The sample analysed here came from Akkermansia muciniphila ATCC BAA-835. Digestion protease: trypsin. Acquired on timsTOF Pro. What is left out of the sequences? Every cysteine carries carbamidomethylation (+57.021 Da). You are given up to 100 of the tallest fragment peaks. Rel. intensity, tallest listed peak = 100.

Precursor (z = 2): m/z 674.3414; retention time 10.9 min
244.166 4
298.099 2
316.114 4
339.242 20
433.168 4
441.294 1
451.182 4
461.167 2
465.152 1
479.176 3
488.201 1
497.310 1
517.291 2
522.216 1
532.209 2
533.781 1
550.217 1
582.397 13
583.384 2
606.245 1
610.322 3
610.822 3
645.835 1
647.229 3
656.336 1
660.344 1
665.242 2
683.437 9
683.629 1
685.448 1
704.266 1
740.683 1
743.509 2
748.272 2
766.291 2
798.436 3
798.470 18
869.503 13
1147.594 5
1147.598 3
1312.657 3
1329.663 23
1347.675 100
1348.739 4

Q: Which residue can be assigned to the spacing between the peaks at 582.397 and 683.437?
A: The interval measures 101.040 and matches threonine (T), residue mass 101.048.

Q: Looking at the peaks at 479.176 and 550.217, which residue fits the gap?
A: The step is 71.041; alanine (A) has residue mass 71.037 and matches it.

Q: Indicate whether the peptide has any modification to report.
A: No, there is none to report.

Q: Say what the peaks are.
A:
| m/z | ion |
|---|---|
| 244.166 | y2 +PK |
| 582.397 | y5 +PLK |
| 683.437 | y6 +T |
| 798.470 | y7 +D |
| 869.503 | y8 +A |
| 1147.598 | y10 +DY |
| 316.114 | b3 +EAD |
| 479.176 | b4 +Y |
| 550.217 | b5 +A |
| 665.242 | b6 +D |
| 766.291 | b7 +T |
| 298.099 | b3-H2O |
| 461.167 | b4-H2O |
| 532.209 | b5-H2O |
| 647.229 | b6-H2O |
| 748.272 | b7-H2O |
| 451.182 | a4 |
| 522.216 | a5 |
| 1347.675 | precursor |
| 339.242 | internal PLK |

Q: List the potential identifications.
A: EADYADTPLKPK (confidence 99%)

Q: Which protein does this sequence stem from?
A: HNH Cas9-type domain-containing protein (Amuc_2010, B2UP49), residues 452 to 463.

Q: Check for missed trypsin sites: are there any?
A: No site was missed.

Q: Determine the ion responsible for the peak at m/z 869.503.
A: At m/z 869.503: y8, corresponding to the last 8 residues (ADTPLKPK), charge 1+.